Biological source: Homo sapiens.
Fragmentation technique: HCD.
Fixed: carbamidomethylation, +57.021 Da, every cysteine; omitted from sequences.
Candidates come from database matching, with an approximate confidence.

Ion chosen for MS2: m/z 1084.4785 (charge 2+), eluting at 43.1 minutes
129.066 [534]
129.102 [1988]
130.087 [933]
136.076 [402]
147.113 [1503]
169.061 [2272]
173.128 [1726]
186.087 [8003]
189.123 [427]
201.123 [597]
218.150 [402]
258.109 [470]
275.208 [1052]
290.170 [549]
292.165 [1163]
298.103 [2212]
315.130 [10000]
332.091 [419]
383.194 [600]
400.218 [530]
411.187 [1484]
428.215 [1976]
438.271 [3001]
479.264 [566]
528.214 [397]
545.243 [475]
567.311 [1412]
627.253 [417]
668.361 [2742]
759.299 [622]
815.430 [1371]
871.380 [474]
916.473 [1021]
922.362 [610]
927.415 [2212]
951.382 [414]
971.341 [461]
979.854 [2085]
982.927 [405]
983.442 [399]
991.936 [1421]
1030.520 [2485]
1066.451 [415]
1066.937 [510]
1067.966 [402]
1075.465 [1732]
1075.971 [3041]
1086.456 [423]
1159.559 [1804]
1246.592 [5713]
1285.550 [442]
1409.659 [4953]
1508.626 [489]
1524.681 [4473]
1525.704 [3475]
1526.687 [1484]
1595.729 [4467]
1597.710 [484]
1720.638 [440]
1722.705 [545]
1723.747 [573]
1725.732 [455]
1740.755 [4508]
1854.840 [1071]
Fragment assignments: 147.113 [y1+ +K] | 275.208 [y2+ +K] | 438.271 [y3+ +Y] | 567.311 [y4+ +E] | 668.361 [y5+ +T] | 815.430 [y6+ +F] | 916.473 [y7+ +T] | 1030.520 [y8+ +N] | 1159.559 [y9+ +E] | 1246.592 [y10+ +S] | 1409.659 [y11+ +Y] | 1524.681 [y12+ +D] | 1595.729 [y13+ +A] | 759.299 [b6+] | 922.362 [b7+ +Y] | 129.102 [y1-H2O+] | 130.087 [y1-NH3+] | 1075.465 [precursor-H2O++] | 1075.971 [precursor-NH3++] | 292.165 [int YK] | 136.076 [immonium Y]
Call: (ac)-QELCADYSENTFTEYKK [secure]
Modifications: acetylation on the N-terminus
Error: +0.4 ppm
Bond coverage: 13 of 16
Order not fixed by the main ion series: Q1-C4